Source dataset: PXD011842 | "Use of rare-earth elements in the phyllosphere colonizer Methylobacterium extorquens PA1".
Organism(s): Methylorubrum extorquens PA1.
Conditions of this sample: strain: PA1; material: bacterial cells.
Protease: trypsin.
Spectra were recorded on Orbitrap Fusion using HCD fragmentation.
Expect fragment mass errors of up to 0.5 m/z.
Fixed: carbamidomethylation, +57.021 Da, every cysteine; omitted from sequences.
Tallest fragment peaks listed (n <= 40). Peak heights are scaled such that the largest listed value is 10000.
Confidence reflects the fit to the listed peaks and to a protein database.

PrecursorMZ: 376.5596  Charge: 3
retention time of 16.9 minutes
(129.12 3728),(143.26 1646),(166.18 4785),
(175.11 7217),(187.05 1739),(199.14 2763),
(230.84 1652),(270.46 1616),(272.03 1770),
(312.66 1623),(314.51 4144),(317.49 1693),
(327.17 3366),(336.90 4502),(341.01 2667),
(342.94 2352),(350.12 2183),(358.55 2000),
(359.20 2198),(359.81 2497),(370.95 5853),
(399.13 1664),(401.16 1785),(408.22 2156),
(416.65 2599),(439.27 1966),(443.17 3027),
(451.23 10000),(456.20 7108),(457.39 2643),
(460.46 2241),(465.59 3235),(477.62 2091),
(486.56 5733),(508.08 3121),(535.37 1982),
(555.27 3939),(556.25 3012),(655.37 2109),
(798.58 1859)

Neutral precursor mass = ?
1126.657 Da, calculated as (m/z − 1.00728) × 3.

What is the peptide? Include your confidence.
RGIEVIERR
Reliability: 99%
Close rivals: none found

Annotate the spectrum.
129.12 [a1], 166.18 [y2^2+], 175.11 [y1], 230.84 [y3^2+], 327.17 [b3], 336.90 [y5^2+], 399.13 [b7^2+], 401.16 [y6^2+], 456.20 [b4], 457.39 [b4 13C], 486.56 [y8^2+], 555.27 [b5], 655.37 [y5-17]

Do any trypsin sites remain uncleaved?
Count: 2. Location: after R1 and R8.

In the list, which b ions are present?
b3, b4, b5 and b7.

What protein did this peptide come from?
Branched-chain-amino-acid aminotransferase (ilvE, A0A1P8QTZ3), residues 231 to 239.